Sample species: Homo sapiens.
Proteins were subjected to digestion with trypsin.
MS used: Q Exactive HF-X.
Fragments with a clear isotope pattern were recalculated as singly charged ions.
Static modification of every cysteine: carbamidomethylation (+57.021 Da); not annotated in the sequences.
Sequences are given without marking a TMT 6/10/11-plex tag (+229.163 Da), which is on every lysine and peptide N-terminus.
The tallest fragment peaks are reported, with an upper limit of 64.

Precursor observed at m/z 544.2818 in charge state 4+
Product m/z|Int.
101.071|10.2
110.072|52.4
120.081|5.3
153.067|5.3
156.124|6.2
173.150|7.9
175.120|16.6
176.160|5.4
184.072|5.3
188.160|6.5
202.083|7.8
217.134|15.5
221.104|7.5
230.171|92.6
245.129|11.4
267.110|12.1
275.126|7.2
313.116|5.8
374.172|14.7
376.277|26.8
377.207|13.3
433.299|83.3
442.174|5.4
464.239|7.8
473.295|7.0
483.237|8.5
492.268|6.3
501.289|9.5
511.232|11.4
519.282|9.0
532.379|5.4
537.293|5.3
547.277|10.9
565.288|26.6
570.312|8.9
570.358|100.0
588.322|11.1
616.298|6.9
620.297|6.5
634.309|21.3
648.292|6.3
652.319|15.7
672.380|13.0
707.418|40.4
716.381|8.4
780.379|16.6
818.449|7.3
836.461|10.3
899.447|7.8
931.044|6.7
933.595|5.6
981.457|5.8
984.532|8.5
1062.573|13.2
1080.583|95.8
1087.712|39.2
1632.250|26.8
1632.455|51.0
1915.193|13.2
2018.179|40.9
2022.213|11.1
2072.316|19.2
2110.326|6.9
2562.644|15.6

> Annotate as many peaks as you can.
y3 (570.358), y7 (1080.583), tag ion (230.171), y2 (433.299), imm H (110.072), y4 (707.418), y1 (376.277), b3 (565.288), b4-18 (634.309), b5 (780.379), b4 (652.319), PF-28 internal (217.134), PFE internal (374.172), b1 (377.207), y7-18 (1062.573), EH internal (267.110), PF internal (245.129), PFEH internal (511.232), b4-64 (588.322), b3-18 (547.277), y5 (836.461), imm Q (101.071), b3-64 (501.289), b5-64 (716.381), b2 (464.239), NS internal (202.083), y5-18 (818.449), HH internal (275.126), y6^2 (492.268), PFEHH internal (648.292), b7 (981.457), NS-18 internal (184.072), imm F (120.081), a3 (537.293)

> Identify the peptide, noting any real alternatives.
  M[Oxidation]STSQNSIPFEHHGK (high)

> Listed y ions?
y1, y2, y3, y4, y5, y6 and y7.

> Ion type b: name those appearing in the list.
b1, b2, b3, b4, b5 and b7.

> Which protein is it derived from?
Isoform 2 of Casein kinase I isoform delta (CSNK1D, P48730-2), residues 395 to 409.